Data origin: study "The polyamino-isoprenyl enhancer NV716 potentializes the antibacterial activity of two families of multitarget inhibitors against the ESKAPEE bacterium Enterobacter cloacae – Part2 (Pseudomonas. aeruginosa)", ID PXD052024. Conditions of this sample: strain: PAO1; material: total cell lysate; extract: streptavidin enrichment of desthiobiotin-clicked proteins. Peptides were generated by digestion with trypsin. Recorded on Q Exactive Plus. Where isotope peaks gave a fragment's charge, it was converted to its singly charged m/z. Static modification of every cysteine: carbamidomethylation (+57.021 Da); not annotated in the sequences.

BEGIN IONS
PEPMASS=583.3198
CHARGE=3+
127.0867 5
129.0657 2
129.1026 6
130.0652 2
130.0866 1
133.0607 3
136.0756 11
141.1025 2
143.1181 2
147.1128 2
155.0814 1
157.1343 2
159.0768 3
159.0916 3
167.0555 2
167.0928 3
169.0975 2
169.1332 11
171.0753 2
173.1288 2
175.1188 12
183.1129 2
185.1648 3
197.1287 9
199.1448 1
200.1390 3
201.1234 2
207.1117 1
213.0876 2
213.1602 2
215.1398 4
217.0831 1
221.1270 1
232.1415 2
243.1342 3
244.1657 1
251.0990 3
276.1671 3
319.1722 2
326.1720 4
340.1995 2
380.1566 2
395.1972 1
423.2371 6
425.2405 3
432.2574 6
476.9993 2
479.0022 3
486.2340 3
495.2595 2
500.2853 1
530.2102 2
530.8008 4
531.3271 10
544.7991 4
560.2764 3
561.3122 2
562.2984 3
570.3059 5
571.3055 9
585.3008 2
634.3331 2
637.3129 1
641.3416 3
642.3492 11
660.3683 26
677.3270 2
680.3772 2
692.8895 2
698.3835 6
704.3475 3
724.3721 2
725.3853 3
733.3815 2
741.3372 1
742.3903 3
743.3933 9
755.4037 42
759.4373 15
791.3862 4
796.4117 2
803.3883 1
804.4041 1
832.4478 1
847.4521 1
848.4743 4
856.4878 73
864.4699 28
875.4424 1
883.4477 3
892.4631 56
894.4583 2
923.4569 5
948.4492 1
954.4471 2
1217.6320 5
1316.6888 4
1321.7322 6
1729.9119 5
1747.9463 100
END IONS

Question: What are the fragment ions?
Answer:
175.1188	y_1
232.1415	y_2
319.1722	y_3
432.2574	y_4
531.3271	y_5
660.3683	y_6
759.4373	y_7
856.4878	y_8
486.2340	b_4
585.3008	b_5
698.3835	b_6
755.4037	b_7
892.4631	b_8
495.2595	b_9^2
544.7991	b_10^2
1217.6320	b_11
1316.6888	b_12
642.3492	y_6-H2O
680.3772	b_6-H2O
875.4424	b_8-NH3
864.4699	a_8
1747.9463	parent
169.1332	internal-PV-CO
173.1288	internal-IS-CO
183.1129	internal-IS-H2O
185.1648	internal-VL-CO
197.1287	internal-PV
201.1234	internal-IS
213.1602	internal-VL
326.1720	internal-PVE
425.2405	internal-PVEV

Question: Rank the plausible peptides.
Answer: RAEEVLGHPVEVISGR
Match confidence: near certain

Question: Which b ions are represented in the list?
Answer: b4, b5, b6, b7, b8, b9, b10, b11 and b12.

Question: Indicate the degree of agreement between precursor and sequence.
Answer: m/z calculated: 583.3198. Resulting error: -0.1 ppm.

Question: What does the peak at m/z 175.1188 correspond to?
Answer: Ion: y_1. m/z: 175.1188. Corresponds to the last residue (R), charge 1+.

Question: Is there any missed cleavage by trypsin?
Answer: No cut occurred after R1, so the count is 1.